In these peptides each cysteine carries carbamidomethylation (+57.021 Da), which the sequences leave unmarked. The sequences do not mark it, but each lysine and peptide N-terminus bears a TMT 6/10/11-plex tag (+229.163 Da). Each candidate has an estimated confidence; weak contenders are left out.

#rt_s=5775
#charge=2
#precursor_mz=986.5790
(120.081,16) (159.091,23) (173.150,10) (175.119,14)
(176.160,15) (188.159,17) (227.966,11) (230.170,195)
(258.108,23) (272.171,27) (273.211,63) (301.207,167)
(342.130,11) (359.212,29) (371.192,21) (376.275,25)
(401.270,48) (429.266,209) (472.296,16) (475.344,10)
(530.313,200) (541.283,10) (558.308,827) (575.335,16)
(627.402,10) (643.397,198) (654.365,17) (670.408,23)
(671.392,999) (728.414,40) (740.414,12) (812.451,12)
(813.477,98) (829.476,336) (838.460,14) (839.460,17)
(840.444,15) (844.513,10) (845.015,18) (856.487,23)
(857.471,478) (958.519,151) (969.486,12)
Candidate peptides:
* ELPTYGVTFFLVK: 0.90
Elemental formula: C91[13C]8H152N16[15N]2O23; Explained intensity: 7%; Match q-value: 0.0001; Species: Drosophila melanogaster
Peaks accounted for:
- 120.081: imm. F
- 230.170: intact tag
- 359.212: b1
- 376.275: y1
- 472.296: b2
- 475.344: y2

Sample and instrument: The sample comes from Drosophila melanogaster. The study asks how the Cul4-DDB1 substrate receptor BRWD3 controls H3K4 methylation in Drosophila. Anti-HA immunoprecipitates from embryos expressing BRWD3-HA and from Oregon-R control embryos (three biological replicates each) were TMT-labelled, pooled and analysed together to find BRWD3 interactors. Experimental condition: material: embryos; time: 18-24 h after egg laying; extract: anti-HA immunoprecipitation; mixed conditions: BRWD3-HA IP and Oregon-R control IP, 3 replicates each. enzyme=trypsin. Mass spectrometer: Orbitrap Fusion. Fragmentation method: HCD.